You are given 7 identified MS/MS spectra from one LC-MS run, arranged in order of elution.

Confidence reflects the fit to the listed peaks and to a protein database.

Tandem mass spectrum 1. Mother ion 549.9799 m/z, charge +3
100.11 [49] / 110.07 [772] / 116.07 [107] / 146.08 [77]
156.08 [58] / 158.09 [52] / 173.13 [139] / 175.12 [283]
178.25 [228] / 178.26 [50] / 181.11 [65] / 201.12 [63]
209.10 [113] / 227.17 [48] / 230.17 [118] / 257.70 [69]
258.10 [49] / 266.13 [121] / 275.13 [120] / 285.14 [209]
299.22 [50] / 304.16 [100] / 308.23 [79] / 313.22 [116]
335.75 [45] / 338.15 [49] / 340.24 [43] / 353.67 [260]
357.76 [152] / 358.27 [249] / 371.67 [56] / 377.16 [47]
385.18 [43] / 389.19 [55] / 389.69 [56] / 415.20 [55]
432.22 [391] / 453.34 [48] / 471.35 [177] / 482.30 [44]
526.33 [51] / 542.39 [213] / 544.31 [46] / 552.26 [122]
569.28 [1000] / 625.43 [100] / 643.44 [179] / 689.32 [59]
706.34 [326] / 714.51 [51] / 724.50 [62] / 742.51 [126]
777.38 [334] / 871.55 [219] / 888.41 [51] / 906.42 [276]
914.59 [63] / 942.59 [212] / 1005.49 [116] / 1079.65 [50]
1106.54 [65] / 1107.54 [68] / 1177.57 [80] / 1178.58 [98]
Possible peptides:
* (tmt)-KIATVEAHHQER - 99%
Explained intensity: 84%
Peak identities:
100.11 [49] = unknown / 110.07 [772] = imm. H / 116.07 [107] = unknown / 146.08 [77] = unknown
156.08 [58] = unknown / 158.09 [52] = y1-NH3+ / 173.13 [139] = int(TV-CO) / 175.12 [283] = y1+
178.25 [228] = unknown / 178.26 [50] = unknown / 181.11 [65] = int(AH-CO) / 201.12 [63] = int(TV)
209.10 [113] = int(AH) / 227.17 [48] = b2-H2O++ / 230.17 [118] = tag ion / 257.70 [69] = unknown
258.10 [49] = unknown / 266.13 [121] = int(HQ) / 275.13 [120] = int(HH) / 285.14 [209] = y4++
299.22 [50] = unknown / 304.16 [100] = y2+ / 308.23 [79] = unknown / 313.22 [116] = b4-H2O++
335.75 [45] = unknown / 338.15 [49] = int(EAH) / 340.24 [43] = unknown / 353.67 [260] = y5++
357.76 [152] = unknown / 358.27 [249] = b1+ / 371.67 [56] = unknown / 377.16 [47] = unknown
385.18 [43] = unknown / 389.19 [55] = y6++ / 389.69 [56] = unknown / 415.20 [55] = y3-NH3+
432.22 [391] = y3+ / 453.34 [48] = b2-H2O+ / 471.35 [177] = b2+ / 482.30 [44] = unknown
526.33 [51] = unknown / 542.39 [213] = b3+ / 544.31 [46] = unknown / 552.26 [122] = y4-NH3+
569.28 [1000] = y4+ / 625.43 [100] = b4-H2O+ / 643.44 [179] = b4+ / 689.32 [59] = y5-NH3+
706.34 [326] = y5+ / 714.51 [51] = a5+ / 724.50 [62] = b5-H2O+ / 742.51 [126] = b5+
777.38 [334] = y6+ / 871.55 [219] = b6+ / 888.41 [51] = y7-H2O+ / 906.42 [276] = y7+
914.59 [63] = a7+ / 942.59 [212] = b7+ / 1005.49 [116] = y8+ / 1079.65 [50] = b8+
1106.54 [65] = y9+ / 1107.54 [68] = y9+ iso1 / 1177.57 [80] = y10+ / 1178.58 [98] = y10+ iso1

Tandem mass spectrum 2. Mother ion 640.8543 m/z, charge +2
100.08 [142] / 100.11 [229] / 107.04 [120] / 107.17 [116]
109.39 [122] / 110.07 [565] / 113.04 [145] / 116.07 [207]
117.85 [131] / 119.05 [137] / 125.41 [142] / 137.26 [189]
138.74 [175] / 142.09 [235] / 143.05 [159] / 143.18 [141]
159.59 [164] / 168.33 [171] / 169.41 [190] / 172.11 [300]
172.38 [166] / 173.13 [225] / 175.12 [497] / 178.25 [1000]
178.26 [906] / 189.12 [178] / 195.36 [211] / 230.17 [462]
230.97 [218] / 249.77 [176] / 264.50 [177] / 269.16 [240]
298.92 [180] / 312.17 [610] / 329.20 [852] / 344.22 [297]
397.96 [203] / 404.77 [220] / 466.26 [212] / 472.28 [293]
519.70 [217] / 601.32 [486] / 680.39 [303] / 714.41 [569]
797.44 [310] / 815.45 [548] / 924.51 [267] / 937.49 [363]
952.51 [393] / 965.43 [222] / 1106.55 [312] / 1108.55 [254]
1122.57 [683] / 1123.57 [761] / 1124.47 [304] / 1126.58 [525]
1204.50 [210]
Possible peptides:
* (tmt)-NQELTHPGR - 99%
Explained intensity: 39%
Peak identities:
100.08 [142] = unknown / 100.11 [229] = unknown / 107.04 [120] = unknown / 107.17 [116] = unknown
109.39 [122] = unknown / 110.07 [565] = imm. H / 113.04 [145] = unknown / 116.07 [207] = unknown
117.85 [131] = unknown / 119.05 [137] = unknown / 125.41 [142] = unknown / 137.26 [189] = unknown
138.74 [175] = unknown / 142.09 [235] = unknown / 143.05 [159] = unknown / 143.18 [141] = unknown
159.59 [164] = unknown / 168.33 [171] = unknown / 169.41 [190] = unknown / 172.11 [300] = unknown
172.38 [166] = unknown / 173.13 [225] = unknown / 175.12 [497] = y1+ / 178.25 [1000] = unknown
178.26 [906] = unknown / 189.12 [178] = unknown / 195.36 [211] = unknown / 230.17 [462] = tag ion
230.97 [218] = unknown / 249.77 [176] = unknown / 264.50 [177] = unknown / 269.16 [240] = unknown
298.92 [180] = unknown / 312.17 [610] = y3-NH3+ / 329.20 [852] = y3+ / 344.22 [297] = b1+
397.96 [203] = unknown / 404.77 [220] = unknown / 466.26 [212] = y4+ / 472.28 [293] = b2+
519.70 [217] = unknown / 601.32 [486] = b3+ / 680.39 [303] = y6+ / 714.41 [569] = b4+
797.44 [310] = b5-H2O+ / 815.45 [548] = b5+ / 924.51 [267] = a6+ / 937.49 [363] = y8+
952.51 [393] = b6+ / 965.43 [222] = unknown / 1106.55 [312] = unknown / 1108.55 [254] = unknown
1122.57 [683] = unknown / 1123.57 [761] = unknown / 1124.47 [304] = unknown / 1126.58 [525] = unknown
1204.50 [210] = unknown

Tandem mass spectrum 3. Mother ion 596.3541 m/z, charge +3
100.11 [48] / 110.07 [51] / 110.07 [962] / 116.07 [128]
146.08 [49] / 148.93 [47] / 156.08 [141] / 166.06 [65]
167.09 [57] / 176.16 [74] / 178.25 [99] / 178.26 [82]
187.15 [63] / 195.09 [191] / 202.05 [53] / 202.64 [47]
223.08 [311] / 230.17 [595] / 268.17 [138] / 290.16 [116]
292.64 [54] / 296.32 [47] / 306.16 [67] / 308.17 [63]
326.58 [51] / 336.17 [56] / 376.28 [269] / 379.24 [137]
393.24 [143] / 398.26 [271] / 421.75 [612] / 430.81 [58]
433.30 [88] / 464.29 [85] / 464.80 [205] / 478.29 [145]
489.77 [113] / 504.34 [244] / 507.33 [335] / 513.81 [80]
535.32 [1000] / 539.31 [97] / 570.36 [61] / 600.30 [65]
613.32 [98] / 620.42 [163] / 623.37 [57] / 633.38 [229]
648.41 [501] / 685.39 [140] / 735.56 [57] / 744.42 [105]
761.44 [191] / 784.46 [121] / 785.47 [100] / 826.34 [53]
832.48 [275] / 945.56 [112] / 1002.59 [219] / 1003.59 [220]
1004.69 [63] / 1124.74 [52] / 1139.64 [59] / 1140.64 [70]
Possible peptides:
* (tmt)-PAHIHGLAQEQK(tmt) - 99%
Explained intensity: 70%
Peak identities:
100.11 [48] = unknown / 110.07 [51] = unknown / 110.07 [962] = imm. H / 116.07 [128] = unknown
146.08 [49] = unknown / 148.93 [47] = unknown / 156.08 [141] = unknown / 166.06 [65] = unknown
167.09 [57] = int(HG-CO) / 176.16 [74] = unknown / 178.25 [99] = unknown / 178.26 [82] = unknown
187.15 [63] = unknown / 195.09 [191] = int(HG) / 202.05 [53] = unknown / 202.64 [47] = unknown
223.08 [311] = unknown / 230.17 [595] = tag ion / 268.17 [138] = b3++ / 290.16 [116] = unknown
292.64 [54] = unknown / 296.32 [47] = unknown / 306.16 [67] = unknown / 308.17 [63] = int(IHG)
326.58 [51] = unknown / 336.17 [56] = unknown / 376.28 [269] = y1+ / 379.24 [137] = unknown
393.24 [143] = b5++ / 398.26 [271] = b2+ / 421.75 [612] = b6++ / 430.81 [58] = unknown
433.30 [88] = unknown / 464.29 [85] = unknown / 464.80 [205] = unknown / 478.29 [145] = b7++
489.77 [113] = unknown / 504.34 [244] = y2+ / 507.33 [335] = a3+ / 513.81 [80] = b8++
535.32 [1000] = b3+ / 539.31 [97] = unknown / 570.36 [61] = unknown / 600.30 [65] = unknown
613.32 [98] = unknown / 620.42 [163] = a4+ / 623.37 [57] = unknown / 633.38 [229] = y3+
648.41 [501] = b4+ / 685.39 [140] = unknown / 735.56 [57] = unknown / 744.42 [105] = y4-NH3+
761.44 [191] = y4+ / 784.46 [121] = unknown / 785.47 [100] = b5+ / 826.34 [53] = unknown
832.48 [275] = y5+ / 945.56 [112] = y6+ / 1002.59 [219] = y7+ / 1003.59 [220] = y7+ iso1
1004.69 [63] = unknown / 1124.74 [52] = unknown / 1139.64 [59] = y8+ / 1140.64 [70] = y8+ iso1

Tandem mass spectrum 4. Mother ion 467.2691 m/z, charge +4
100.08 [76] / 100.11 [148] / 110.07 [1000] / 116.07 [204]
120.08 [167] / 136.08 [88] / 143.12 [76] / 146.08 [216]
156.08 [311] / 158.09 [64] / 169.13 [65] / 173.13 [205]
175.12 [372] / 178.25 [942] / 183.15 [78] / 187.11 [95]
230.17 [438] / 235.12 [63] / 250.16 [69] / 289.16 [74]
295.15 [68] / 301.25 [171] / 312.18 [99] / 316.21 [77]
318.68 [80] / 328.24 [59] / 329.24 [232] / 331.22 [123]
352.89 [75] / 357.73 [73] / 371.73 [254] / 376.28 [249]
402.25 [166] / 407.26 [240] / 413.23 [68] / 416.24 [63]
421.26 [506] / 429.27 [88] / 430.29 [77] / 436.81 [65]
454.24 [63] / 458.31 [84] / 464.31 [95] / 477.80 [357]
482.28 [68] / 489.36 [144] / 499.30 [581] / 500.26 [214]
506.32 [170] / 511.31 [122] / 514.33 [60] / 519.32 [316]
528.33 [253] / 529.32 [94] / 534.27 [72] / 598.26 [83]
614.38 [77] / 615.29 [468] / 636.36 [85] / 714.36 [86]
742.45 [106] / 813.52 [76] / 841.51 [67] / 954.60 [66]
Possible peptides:
* (tmt)-REVQVITPVN(deam)STHR - 90%
Explained intensity: 44%
Peak identities:
100.08 [76] = unknown / 100.11 [148] = unknown / 110.07 [1000] = imm. H / 116.07 [204] = unknown
120.08 [167] = unknown / 136.08 [88] = unknown / 143.12 [76] = unknown / 146.08 [216] = unknown
156.08 [311] = unknown / 158.09 [64] = y1-NH3+ / 169.13 [65] = unknown / 173.13 [205] = unknown
175.12 [372] = y1+ / 178.25 [942] = unknown / 183.15 [78] = unknown / 187.11 [95] = unknown
230.17 [438] = tag ion / 235.12 [63] = unknown / 250.16 [69] = unknown / 289.16 [74] = unknown
295.15 [68] = y2-NH3+ / 301.25 [171] = unknown / 312.18 [99] = y2+ / 316.21 [77] = unknown
318.68 [80] = unknown / 328.24 [59] = unknown / 329.24 [232] = unknown / 331.22 [123] = unknown
352.89 [75] = unknown / 357.73 [73] = unknown / 371.73 [254] = b4++ / 376.28 [249] = unknown
402.25 [166] = unknown / 407.26 [240] = unknown / 413.23 [68] = y3+ / 416.24 [63] = unknown
421.26 [506] = b5++ / 429.27 [88] = unknown / 430.29 [77] = unknown / 436.81 [65] = unknown
454.24 [63] = unknown / 458.31 [84] = unknown / 464.31 [95] = unknown / 477.80 [357] = b6++
482.28 [68] = unknown / 489.36 [144] = unknown / 499.30 [581] = unknown / 500.26 [214] = y4+
506.32 [170] = unknown / 511.31 [122] = unknown / 514.33 [60] = unknown / 519.32 [316] = b7-H2O++
528.33 [253] = b7++ / 529.32 [94] = unknown / 534.27 [72] = unknown / 598.26 [83] = y5-NH3+
614.38 [77] = unknown / 615.29 [468] = y5+ / 636.36 [85] = unknown / 714.36 [86] = y6+
742.45 [106] = b4+ / 813.52 [76] = a5+ / 841.51 [67] = b5+ / 954.60 [66] = b6+

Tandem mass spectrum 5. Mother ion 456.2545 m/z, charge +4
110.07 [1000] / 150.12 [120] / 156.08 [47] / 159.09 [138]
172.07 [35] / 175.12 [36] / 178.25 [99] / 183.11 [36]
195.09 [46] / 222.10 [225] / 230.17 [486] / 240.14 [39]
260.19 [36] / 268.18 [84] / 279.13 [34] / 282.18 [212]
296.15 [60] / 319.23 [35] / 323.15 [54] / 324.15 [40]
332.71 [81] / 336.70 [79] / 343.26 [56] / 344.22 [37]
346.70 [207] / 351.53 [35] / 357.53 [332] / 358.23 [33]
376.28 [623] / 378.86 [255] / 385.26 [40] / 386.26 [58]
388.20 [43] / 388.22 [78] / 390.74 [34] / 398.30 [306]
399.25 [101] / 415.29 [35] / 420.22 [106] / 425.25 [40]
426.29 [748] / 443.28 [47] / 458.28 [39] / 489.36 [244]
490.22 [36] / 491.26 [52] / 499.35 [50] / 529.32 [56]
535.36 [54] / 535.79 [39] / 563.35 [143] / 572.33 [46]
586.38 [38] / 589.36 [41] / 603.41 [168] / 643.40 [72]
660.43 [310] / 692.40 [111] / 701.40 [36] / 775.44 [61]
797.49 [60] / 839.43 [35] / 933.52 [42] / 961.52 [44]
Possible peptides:
* (tmt)-PVHEM(ox)WHGNLK(tmt) - 99%
Explained intensity: 69%
Peak identities:
110.07 [1000] = imm. H / 150.12 [120] = unknown / 156.08 [47] = unknown / 159.09 [138] = imm. W
172.07 [35] = int(GN) / 175.12 [36] = unknown / 178.25 [99] = unknown / 183.11 [36] = unknown
195.09 [46] = int(HG) / 222.10 [225] = unknown / 230.17 [486] = tag ion / 240.14 [39] = unknown
260.19 [36] = unknown / 268.18 [84] = unknown / 279.13 [34] = unknown / 282.18 [212] = b3++
296.15 [60] = int(WH-CO) / 319.23 [35] = unknown / 323.15 [54] = unknown / 324.15 [40] = int(WH)
332.71 [81] = unknown / 336.70 [79] = unknown / 343.26 [56] = unknown / 344.22 [37] = unknown
346.70 [207] = b4++ / 351.53 [35] = unknown / 357.53 [332] = unknown / 358.23 [33] = unknown
376.28 [623] = y1+ / 378.86 [255] = unknown / 385.26 [40] = unknown / 386.26 [58] = unknown
388.20 [43] = b7+++ / 388.22 [78] = unknown / 390.74 [34] = y5-NH3++ / 398.30 [306] = a2+
399.25 [101] = y5++ / 415.29 [35] = unknown / 420.22 [106] = b5++ / 425.25 [40] = unknown
426.29 [748] = b2+ / 443.28 [47] = unknown / 458.28 [39] = unknown / 489.36 [244] = y2+
490.22 [36] = unknown / 491.26 [52] = unknown / 499.35 [50] = unknown / 529.32 [56] = unknown
535.36 [54] = a3+ / 535.79 [39] = unknown / 563.35 [143] = b3+ / 572.33 [46] = unknown
586.38 [38] = y3-NH3+ / 589.36 [41] = unknown / 603.41 [168] = y3+ / 643.40 [72] = y4-NH3+
660.43 [310] = y4+ / 692.40 [111] = b4+ / 701.40 [36] = unknown / 775.44 [61] = b5-CH4SO+
797.49 [60] = y5+ / 839.43 [35] = b5+ / 933.52 [42] = unknown / 961.52 [44] = b6-CH4SO+

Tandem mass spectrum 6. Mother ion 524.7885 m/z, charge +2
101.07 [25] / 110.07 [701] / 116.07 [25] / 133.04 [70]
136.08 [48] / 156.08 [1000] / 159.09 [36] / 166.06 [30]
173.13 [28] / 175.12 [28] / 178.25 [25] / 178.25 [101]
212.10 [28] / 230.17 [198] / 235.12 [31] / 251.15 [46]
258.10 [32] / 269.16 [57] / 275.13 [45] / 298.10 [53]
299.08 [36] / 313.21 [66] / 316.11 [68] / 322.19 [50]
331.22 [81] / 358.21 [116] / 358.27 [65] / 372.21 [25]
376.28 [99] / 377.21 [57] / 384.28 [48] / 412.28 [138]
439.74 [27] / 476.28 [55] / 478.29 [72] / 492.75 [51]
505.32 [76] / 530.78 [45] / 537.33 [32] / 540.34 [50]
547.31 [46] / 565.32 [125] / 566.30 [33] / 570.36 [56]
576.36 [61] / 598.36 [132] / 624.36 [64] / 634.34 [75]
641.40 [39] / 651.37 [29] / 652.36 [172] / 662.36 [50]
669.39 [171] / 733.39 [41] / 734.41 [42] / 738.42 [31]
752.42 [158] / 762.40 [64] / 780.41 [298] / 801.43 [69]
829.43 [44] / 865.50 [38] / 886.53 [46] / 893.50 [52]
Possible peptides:
* (tmt)-TFSSQLH - 99%
Explained intensity: 57%
Peak identities:
101.07 [25] = imm. Q / 110.07 [701] = imm. H / 116.07 [25] = unknown / 133.04 [70] = unknown
136.08 [48] = unknown / 156.08 [1000] = y1+ / 159.09 [36] = unknown / 166.06 [30] = unknown
173.13 [28] = unknown / 175.12 [28] = unknown / 178.25 [25] = unknown / 178.25 [101] = unknown
212.10 [28] = unknown / 230.17 [198] = tag ion / 235.12 [31] = unknown / 251.15 [46] = y2-H2O+
258.10 [32] = unknown / 269.16 [57] = y2+ / 275.13 [45] = unknown / 298.10 [53] = unknown
299.08 [36] = unknown / 313.21 [66] = unknown / 316.11 [68] = unknown / 322.19 [50] = unknown
331.22 [81] = b1+ / 358.21 [116] = unknown / 358.27 [65] = unknown / 372.21 [25] = unknown
376.28 [99] = unknown / 377.21 [57] = unknown / 384.28 [48] = unknown / 412.28 [138] = unknown
439.74 [27] = unknown / 476.28 [55] = unknown / 478.29 [72] = b2+ / 492.75 [51] = unknown
505.32 [76] = unknown / 530.78 [45] = unknown / 537.33 [32] = a3+ / 540.34 [50] = unknown
547.31 [46] = b3-H2O+ / 565.32 [125] = b3+ / 566.30 [33] = unknown / 570.36 [56] = unknown
576.36 [61] = unknown / 598.36 [132] = unknown / 624.36 [64] = a4+ / 634.34 [75] = b4-H2O+
641.40 [39] = unknown / 651.37 [29] = unknown / 652.36 [172] = b4+ / 662.36 [50] = unknown
669.39 [171] = unknown / 733.39 [41] = unknown / 734.41 [42] = unknown / 738.42 [31] = unknown
752.42 [158] = a5+ / 762.40 [64] = b5-H2O+ / 780.41 [298] = b5+ / 801.43 [69] = unknown
829.43 [44] = unknown / 865.50 [38] = a6+ / 886.53 [46] = unknown / 893.50 [52] = b6+

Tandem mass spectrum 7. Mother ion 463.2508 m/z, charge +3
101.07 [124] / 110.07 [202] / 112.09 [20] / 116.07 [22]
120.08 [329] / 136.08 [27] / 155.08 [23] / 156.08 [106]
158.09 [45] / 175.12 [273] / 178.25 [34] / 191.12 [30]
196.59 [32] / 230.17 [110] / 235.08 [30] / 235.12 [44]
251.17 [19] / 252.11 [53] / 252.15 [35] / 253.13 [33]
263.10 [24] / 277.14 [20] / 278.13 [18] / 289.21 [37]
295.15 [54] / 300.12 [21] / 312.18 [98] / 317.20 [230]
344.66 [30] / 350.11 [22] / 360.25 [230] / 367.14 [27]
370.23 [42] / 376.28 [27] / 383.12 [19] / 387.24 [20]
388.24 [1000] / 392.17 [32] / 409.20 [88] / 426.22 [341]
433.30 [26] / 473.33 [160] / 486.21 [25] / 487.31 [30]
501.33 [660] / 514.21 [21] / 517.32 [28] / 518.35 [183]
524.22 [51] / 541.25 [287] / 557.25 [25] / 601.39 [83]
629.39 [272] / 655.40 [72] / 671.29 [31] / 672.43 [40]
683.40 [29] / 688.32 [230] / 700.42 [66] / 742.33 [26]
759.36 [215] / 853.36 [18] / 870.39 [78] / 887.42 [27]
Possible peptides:
* (tmt)-SALQAFDNHR - 99%
Explained intensity: 85%
Peak identities:
101.07 [124] = imm. Q / 110.07 [202] = imm. H / 112.09 [20] = imm. R-NH3 / 116.07 [22] = unknown
120.08 [329] = imm. F / 136.08 [27] = unknown / 155.08 [23] = unknown / 156.08 [106] = unknown
158.09 [45] = y1-NH3+ / 175.12 [273] = y1+ / 178.25 [34] = unknown / 191.12 [30] = unknown
196.59 [32] = unknown / 230.17 [110] = tag ion / 235.08 [30] = unknown / 235.12 [44] = unknown
251.17 [19] = unknown / 252.11 [53] = int(NH) / 252.15 [35] = unknown / 253.13 [33] = unknown
263.10 [24] = int(FD) / 277.14 [20] = unknown / 278.13 [18] = unknown / 289.21 [37] = a1+
295.15 [54] = y2-NH3+ / 300.12 [21] = unknown / 312.18 [98] = y2+ / 317.20 [230] = b1+
344.66 [30] = y5++ / 350.11 [22] = unknown / 360.25 [230] = a2+ / 367.14 [27] = int(DNH)
370.23 [42] = b2-H2O+ / 376.28 [27] = unknown / 383.12 [19] = unknown / 387.24 [20] = unknown
388.24 [1000] = b2+ / 392.17 [32] = unknown / 409.20 [88] = y3-NH3+ / 426.22 [341] = y3+
433.30 [26] = unknown / 473.33 [160] = a3+ / 486.21 [25] = unknown / 487.31 [30] = unknown
501.33 [660] = b3+ / 514.21 [21] = int(FDNH) / 517.32 [28] = unknown / 518.35 [183] = unknown
524.22 [51] = y4-NH3+ / 541.25 [287] = y4+ / 557.25 [25] = unknown / 601.39 [83] = a4+
629.39 [272] = b4+ / 655.40 [72] = unknown / 671.29 [31] = y5-NH3+ / 672.43 [40] = a5+
683.40 [29] = b5-NH3+ / 688.32 [230] = y5+ / 700.42 [66] = b5+ / 742.33 [26] = y6-NH3+
759.36 [215] = y6+ / 853.36 [18] = unknown / 870.39 [78] = y7-NH3+ / 887.42 [27] = y7+

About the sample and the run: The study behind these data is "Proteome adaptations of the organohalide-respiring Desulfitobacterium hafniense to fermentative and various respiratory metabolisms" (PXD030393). Sample species: Desulfitobacterium hafniense DCB-2. Cell pellets sonicated, SDS-solubilised, FASP digestion with Lys-C/trypsin, TMT10plex labelling, pooled, OFF-Gel fractionation into 12 fractions; nano RP C18 LC on Orbitrap Fusion Lumos, top-speed DDA with HCD. Sample conditions: strain: DCB-2; material: cells; extract: OFF-Gel peptide fraction; fraction: 10. Enzyme: trypsin. Data were collected with HCD fragmentation on Orbitrap Fusion Lumos.